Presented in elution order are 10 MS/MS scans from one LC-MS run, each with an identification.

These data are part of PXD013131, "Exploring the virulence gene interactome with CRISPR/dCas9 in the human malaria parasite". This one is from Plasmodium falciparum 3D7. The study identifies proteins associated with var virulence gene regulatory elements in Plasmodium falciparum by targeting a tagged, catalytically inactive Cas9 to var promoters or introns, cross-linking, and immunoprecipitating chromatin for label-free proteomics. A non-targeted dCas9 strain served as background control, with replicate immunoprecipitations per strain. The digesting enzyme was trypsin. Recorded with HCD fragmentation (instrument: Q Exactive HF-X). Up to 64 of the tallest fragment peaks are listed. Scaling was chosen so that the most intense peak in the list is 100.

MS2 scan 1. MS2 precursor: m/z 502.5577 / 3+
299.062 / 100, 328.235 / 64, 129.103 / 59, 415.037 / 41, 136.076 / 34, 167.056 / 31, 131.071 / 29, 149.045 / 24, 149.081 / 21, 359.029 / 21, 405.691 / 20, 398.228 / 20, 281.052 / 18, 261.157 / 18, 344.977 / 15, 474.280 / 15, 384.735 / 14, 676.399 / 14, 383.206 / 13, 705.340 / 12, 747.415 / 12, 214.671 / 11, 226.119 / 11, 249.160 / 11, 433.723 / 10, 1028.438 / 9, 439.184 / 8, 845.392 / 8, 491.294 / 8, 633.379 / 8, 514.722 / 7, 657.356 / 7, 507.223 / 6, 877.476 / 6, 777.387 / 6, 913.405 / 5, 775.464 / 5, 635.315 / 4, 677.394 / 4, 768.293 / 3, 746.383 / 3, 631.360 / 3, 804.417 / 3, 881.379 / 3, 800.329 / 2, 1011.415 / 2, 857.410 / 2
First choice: NSYIDYDKMDNK, probable, 90%
Ions assigned: 129.103 y1-H2O | 136.076 Imm-Y | 261.157 y2 | 1028.438 y8 | 514.722 y8++ | 507.223 y4 | 913.405 y7 | 635.315 y5 | 1011.415 y8-NH3

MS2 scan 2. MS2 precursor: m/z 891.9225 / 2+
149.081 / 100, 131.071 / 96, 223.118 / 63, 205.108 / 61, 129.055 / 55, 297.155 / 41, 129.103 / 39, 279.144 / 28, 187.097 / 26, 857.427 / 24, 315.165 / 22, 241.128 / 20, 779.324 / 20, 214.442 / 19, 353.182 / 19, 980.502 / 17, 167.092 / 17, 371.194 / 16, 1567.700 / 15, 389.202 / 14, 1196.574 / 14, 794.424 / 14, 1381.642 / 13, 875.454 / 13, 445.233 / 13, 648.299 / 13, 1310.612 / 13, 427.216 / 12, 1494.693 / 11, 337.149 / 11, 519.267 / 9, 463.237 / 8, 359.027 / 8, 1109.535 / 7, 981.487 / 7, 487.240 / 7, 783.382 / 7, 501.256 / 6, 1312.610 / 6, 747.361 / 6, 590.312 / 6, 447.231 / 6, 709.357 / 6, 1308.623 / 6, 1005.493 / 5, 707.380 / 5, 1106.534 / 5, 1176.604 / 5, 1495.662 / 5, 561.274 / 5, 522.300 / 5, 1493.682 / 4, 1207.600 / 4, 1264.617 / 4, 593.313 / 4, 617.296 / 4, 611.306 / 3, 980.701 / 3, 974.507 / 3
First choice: SKGEANSEWSNAFVTR, probable, 85%
Ions assigned: 980.502 y8 | 1567.700 y14 | 1196.574 y10 | 794.424 y7 | 1381.642 y12 | 1310.612 y11 | 1109.535 y9 | 707.380 y6 | 522.300 y4 | 1493.682 y13-NH3
Probably mixed in: HTTERDFHVDEQTTVKVPMMNR (3+), giving 648.299 y5 | 747.361 y6 | 875.454 y7 | 1495.662 b12

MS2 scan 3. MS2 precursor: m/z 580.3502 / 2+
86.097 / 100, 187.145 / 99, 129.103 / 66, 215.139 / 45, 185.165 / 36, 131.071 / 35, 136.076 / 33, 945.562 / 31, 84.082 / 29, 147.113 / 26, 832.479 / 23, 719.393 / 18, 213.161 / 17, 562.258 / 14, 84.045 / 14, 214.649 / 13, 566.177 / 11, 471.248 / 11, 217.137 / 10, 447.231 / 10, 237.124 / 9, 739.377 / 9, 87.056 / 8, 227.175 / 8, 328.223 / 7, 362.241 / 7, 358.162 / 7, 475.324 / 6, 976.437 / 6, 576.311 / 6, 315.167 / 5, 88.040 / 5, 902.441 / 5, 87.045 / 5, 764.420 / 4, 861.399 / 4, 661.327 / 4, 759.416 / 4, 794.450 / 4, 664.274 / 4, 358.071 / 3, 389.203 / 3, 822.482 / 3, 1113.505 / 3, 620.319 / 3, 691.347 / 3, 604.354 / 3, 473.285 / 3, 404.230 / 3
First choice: TIIIDEIKSK, secure, 99%
Ions assigned: 86.097 Imm-L/I | 187.145 a2 | 129.103 y1-H2O | 215.139 b2 | 945.562 y8 | 84.082 Imm-K-NH3 | 147.113 y1 | 832.479 y7 | 719.393 y6 | 84.045 Imm-E-H2O | 471.248 int IIDE | 227.175 int II | 328.223 b3 | 362.241 y3 | 358.162 int IDE | 475.324 y4 | 88.040 Imm-D | 473.285 y8++

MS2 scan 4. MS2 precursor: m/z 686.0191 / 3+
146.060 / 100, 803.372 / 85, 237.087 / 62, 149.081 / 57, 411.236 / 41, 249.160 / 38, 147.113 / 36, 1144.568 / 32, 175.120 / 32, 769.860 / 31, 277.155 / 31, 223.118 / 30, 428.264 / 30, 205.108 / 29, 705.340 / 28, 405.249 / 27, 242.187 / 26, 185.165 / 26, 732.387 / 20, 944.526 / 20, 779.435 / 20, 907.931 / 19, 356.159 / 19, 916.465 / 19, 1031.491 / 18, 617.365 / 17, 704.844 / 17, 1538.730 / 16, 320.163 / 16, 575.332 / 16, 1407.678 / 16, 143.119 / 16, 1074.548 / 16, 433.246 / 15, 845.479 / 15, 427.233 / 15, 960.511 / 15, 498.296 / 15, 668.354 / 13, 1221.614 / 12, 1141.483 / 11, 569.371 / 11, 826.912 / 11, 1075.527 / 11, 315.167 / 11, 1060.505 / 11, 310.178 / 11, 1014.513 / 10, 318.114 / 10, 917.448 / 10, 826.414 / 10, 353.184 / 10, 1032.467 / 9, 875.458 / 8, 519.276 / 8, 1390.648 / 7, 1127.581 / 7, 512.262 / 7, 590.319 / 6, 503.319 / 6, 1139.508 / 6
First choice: IKYIMGEFNDLDNKEVK, secure, 99%
Ions assigned: 147.113 y1 | 769.860 y13++ | 405.249 b3 | 242.187 b2 | 732.387 y6 | 907.931 y15++ | 617.365 y5 | 1538.730 y13 | 1407.678 y12 | 1074.548 y9 | 845.479 y7 | 960.511 y8 | 1221.614 y10 | 826.912 y14++ isotope | 318.114 int MGE | 826.414 y14++ | 1390.648 y12-NH3 | 503.319 y4

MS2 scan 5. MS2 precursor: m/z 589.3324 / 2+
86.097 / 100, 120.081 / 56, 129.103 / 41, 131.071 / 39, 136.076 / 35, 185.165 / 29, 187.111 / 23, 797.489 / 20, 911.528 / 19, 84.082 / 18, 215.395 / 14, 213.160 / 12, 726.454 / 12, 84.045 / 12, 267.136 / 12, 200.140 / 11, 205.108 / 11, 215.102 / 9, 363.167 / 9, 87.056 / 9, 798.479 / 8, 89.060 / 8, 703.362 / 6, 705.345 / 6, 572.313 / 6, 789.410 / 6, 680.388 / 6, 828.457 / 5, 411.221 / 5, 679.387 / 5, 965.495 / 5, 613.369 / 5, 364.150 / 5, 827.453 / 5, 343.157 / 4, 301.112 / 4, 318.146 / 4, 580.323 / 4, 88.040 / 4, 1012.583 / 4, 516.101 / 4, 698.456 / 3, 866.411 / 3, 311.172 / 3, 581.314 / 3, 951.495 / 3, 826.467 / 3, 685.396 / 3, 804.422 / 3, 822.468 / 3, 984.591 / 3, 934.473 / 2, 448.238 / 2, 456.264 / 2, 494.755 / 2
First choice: IIRETLANTF, secure, 99%
Ions assigned: 86.097 Imm-L/I | 120.081 Imm-F | 797.489 b7 | 911.528 b8 | 726.454 b6 | 84.045 Imm-E-H2O | 267.136 y2 | 363.167 y3-H2O | 87.056 Imm-N | 613.369 b5 | 364.150 y3-NH3 | 580.323 precursor-H2O++ | 1012.583 b9 | 698.456 a6 | 951.495 y8 | 984.591 a9 | 934.473 y8-NH3 | 456.264 b8++

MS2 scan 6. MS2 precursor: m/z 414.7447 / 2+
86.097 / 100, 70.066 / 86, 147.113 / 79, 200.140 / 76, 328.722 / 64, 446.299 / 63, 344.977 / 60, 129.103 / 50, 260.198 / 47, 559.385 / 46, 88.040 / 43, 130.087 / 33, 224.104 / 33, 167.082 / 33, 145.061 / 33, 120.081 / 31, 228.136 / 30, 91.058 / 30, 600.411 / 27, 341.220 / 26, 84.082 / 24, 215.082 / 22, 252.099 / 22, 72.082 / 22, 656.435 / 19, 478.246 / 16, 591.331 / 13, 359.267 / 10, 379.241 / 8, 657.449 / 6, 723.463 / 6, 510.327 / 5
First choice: DGPLSVLK, secure, 99%
Ions assigned: 86.097 Imm-L/I | 70.066 Imm-P | 147.113 y1 | 328.722 y6++ | 446.299 y4 | 129.103 y1-H2O | 260.198 y2 | 559.385 y5 | 88.040 a1 | 130.087 y1-NH3 | 145.061 a2 | 84.082 Imm-K-NH3 | 252.099 b3-H2O | 72.082 Imm-V | 656.435 y6 | 359.267 y3 | 510.327 int PLSVL

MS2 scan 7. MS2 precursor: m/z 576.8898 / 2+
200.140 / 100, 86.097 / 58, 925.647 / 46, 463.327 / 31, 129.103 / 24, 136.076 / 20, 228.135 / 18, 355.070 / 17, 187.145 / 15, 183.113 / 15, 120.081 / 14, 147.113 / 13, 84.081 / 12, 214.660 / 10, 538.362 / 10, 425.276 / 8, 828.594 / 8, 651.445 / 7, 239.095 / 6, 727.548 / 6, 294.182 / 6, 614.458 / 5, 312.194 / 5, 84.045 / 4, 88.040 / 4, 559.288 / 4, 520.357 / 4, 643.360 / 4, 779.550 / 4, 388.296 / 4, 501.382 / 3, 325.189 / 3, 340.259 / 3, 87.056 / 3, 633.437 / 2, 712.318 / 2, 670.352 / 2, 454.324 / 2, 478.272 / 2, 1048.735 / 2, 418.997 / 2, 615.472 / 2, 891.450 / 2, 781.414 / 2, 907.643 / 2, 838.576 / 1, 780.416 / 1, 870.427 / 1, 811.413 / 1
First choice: NLPTILLLKK, secure, 99%
Ions assigned: 200.140 a2 | 86.097 Imm-L/I | 925.647 y8 | 463.327 y8++ | 129.103 y1-H2O | 228.135 b2 | 147.113 y1 | 84.081 Imm-K-NH3 | 538.362 int PTILL | 425.276 int LPTI | 828.594 y7 | 651.445 int PTILLL | 727.548 y6 | 294.182 int LPT-H2O | 614.458 y5 | 312.194 int LPT | 388.296 y3 | 501.382 y4 | 325.189 b3 | 340.259 int ILL | 87.056 a1 | 454.324 y8-H2O++ | 907.643 y8-H2O

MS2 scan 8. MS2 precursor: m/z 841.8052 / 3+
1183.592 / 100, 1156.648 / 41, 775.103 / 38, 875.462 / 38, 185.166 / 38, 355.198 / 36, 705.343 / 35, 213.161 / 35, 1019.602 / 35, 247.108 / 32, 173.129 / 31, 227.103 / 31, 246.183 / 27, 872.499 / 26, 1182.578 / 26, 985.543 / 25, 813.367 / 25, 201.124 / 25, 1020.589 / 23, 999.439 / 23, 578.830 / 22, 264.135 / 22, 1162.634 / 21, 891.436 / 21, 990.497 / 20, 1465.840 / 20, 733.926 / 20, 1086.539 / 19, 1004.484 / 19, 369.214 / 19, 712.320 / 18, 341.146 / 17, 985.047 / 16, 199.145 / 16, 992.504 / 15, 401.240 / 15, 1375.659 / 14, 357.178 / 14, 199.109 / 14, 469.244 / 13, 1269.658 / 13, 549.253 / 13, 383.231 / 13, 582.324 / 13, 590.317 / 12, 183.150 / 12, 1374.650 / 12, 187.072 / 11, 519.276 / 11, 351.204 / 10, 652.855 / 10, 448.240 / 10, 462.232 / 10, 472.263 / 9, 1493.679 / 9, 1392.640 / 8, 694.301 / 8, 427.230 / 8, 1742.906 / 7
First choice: VTPEKNIEFPLVHFQAVTQVVK, probable, 90%
Ions assigned: 1156.648 y10 | 775.103 y20+++ | 1019.602 y9 | 173.129 y3++ | 246.183 y2 | 985.543 y17++ isotope | 201.124 b2 | 578.830 y10++ | 1465.840 y13 | 985.047 y17++

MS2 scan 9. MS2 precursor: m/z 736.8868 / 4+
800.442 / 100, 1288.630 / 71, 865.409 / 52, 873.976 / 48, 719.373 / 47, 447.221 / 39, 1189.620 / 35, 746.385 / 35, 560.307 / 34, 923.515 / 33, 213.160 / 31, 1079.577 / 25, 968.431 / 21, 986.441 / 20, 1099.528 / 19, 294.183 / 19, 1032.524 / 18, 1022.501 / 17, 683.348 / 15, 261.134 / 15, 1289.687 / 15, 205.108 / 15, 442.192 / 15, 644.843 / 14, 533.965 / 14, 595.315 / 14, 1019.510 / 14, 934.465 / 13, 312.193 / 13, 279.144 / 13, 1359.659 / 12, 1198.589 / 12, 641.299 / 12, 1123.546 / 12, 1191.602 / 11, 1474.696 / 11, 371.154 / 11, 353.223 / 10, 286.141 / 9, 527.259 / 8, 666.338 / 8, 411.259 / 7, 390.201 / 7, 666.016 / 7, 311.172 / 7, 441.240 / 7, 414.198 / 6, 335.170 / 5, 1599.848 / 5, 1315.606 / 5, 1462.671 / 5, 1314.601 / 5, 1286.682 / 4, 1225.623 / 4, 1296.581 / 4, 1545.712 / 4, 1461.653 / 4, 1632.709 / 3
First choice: AGINSSEEPTIVFPTIVGIEKNDETKR, probable, 90%
Ions assigned: 800.442 y14++ | 873.976 y15++ | 1189.620 y10 | 923.515 y16++ | 968.431 b10-H2O | 986.441 b10 | 1099.528 b11 | 294.183 int PTI-H2O | 644.843 y11++ | 533.965 y14+++ | 595.315 y10++ | 1019.510 y8 | 312.193 int PTI | 1198.589 b12 | 641.299 b7-H2O | 411.259 int PTIV | 1599.848 y14 | 1286.682 y23-NH3++

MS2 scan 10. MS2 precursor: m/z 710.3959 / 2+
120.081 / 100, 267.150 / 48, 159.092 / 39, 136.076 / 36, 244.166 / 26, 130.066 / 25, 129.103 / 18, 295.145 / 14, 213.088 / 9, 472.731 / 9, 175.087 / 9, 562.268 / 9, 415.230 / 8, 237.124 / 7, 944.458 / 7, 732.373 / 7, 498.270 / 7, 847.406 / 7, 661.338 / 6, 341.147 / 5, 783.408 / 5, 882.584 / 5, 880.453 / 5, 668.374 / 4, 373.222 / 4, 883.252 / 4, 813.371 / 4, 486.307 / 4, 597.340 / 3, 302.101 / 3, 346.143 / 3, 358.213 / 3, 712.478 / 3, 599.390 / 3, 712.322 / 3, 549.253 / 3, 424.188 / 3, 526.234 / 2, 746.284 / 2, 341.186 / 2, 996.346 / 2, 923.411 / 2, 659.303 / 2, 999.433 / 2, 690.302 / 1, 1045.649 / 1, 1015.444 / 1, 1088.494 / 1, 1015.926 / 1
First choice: ASDTYGLILLPTR, probable, 90%
Ions assigned: 136.076 Imm-Y | 882.584 y8 | 373.222 y3 | 486.307 y4 | 712.478 y6 | 599.390 y5 | 1045.649 y9